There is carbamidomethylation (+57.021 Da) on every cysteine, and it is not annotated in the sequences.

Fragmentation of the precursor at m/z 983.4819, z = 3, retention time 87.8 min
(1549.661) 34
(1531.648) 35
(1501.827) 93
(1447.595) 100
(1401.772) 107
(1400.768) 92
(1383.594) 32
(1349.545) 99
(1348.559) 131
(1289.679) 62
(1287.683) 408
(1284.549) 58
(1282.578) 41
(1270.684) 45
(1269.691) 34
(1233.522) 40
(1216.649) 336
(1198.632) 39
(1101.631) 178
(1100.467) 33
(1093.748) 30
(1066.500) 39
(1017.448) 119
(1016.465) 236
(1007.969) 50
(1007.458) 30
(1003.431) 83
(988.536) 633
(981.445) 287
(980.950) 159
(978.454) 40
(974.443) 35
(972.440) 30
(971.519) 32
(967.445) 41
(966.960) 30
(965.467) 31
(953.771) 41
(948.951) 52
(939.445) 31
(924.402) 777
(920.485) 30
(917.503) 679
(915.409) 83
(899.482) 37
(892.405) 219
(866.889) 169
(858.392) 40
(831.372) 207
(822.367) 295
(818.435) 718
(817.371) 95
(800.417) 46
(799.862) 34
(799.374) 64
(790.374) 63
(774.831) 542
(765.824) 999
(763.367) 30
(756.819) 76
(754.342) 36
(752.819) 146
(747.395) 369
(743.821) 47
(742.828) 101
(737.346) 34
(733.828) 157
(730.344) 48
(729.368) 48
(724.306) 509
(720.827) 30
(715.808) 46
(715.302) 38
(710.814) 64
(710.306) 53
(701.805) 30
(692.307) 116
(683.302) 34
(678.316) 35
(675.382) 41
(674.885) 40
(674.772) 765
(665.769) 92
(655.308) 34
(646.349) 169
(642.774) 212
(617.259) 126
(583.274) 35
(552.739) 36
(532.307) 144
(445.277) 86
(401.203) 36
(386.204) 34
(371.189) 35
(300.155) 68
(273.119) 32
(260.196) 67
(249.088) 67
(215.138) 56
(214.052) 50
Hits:
* TM[Oxidation]TSHRSGETEDVTIADLAVATNSGQIK: confident
Elemental formula: C120H202N36O48S; Monoisotopic mass: 2947.4193 Da; Error: +1.6 ppm; Bond coverage: 19 of 27; Neutral mass: 2947.424 Da
Peaks accounted for: 215.138 = int(TI), 249.088 = b(2), 260.196 = y(2), 273.119 = int(SGQ), 300.155 = int(IAD), 371.189 = int(ADLA), 386.204 = int(VATN), 401.203 = y(8)-NH3(2+), 445.277 = y(4), 532.307 = y(5), 552.739 = b(10)(2+), 617.259 = b(11)(2+), 646.349 = y(6), 665.769 = b(12)-H2O(2+), 674.772 = b(12)(2+), 715.302 = b(13)-H2O(2+), 715.808 = b(13)-H2O(2+) M+1, 724.306 = b(13)(2+), 747.395 = y(7), 765.824 = b(14)-H2O(2+), 774.831 = b(14)(2+), 800.417 = y(8)-H2O, 817.371 = b(7), 818.435 = y(8), 822.367 = b(15)-H2O(2+), 831.372 = b(15)(2+), 866.889 = b(16)(2+), 899.482 = y(9)-H2O, 915.409 = b(17)-H2O(2+), 917.503 = y(9), 924.402 = b(17)(2+), 971.519 = y(10)-NH3, 972.440 = b(18)-NH3(2+), 980.950 = b(18)(2+), 981.445 = b(18)(2+) M+1, 988.536 = y(10), 1003.431 = b(9), 1007.458 = b(19)-H2O(2+), 1016.465 = b(19)(2+), 1101.631 = y(11), 1198.632 = y(12)-H2O, 1216.649 = y(12), 1233.522 = b(11), 1269.691 = y(13)-H2O, 1270.684 = y(13)-H2O M+1, 1284.549 = b(12)-CH4SO, 1287.683 = y(13), 1400.768 = y(14), 1401.772 = y(14) M+1, 1447.595 = b(13), 1501.827 = y(15), 1531.648 = b(14)-NH3

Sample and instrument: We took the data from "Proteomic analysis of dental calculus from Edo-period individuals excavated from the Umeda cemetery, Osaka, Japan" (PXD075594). Recorded for this sample: organism: Homo sapiens; material: dental calculus (archaeological). Protein digestion was performed with trypsin. MS instrument: Q Exactive Plus | fragmentation: HCD.